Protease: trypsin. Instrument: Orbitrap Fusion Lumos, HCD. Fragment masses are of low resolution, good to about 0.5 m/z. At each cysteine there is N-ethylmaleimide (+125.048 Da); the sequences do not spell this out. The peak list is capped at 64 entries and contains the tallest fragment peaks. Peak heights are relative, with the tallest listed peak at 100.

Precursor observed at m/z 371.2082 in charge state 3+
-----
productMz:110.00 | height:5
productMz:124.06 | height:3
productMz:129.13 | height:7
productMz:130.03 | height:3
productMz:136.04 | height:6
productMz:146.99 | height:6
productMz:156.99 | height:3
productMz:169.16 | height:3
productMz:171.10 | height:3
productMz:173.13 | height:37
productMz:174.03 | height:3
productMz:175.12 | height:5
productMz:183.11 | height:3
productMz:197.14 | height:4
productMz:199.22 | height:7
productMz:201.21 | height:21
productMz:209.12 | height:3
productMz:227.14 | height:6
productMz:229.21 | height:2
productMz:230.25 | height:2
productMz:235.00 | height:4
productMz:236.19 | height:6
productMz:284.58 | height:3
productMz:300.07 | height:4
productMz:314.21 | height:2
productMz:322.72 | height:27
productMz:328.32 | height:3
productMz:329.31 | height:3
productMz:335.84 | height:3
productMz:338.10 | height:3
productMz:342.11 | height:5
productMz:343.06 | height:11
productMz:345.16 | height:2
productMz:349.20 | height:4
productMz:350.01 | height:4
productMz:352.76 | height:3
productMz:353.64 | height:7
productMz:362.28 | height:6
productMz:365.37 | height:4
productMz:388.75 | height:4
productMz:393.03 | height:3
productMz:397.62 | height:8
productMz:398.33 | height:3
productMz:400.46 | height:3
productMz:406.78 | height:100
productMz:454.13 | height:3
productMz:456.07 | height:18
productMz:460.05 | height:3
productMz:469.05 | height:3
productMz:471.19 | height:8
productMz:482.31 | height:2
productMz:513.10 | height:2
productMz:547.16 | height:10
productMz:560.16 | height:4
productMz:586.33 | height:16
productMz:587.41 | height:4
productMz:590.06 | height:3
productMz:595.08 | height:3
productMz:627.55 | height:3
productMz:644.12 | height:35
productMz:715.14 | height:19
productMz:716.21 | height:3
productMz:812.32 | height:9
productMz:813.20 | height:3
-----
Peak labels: 146.99 [y1 +K] | 471.19 [y4 +ARP] | 586.33 [y5 +D] | 715.14 [y6 +E] | 812.32 [y7 +P] | 406.78 [y7++] | 456.07 [y8++ +V] | 201.21 [b2 +TV] | 300.07 [b3 +V] | 397.62 [y7-H2O++] | 173.13 [a2] | 587.41 [y5 isotope] | 716.21 [y6 isotope] | 813.20 [y7 isotope]
Best hit: TVVPEDARPK, probability 0.99
Monoisotopic mass: 1110.6033 Da
Matched intensity: 51%
Backbone bonds with an ion: 6 of 9
Order not shown by the fragments: T1-V2, A7-P9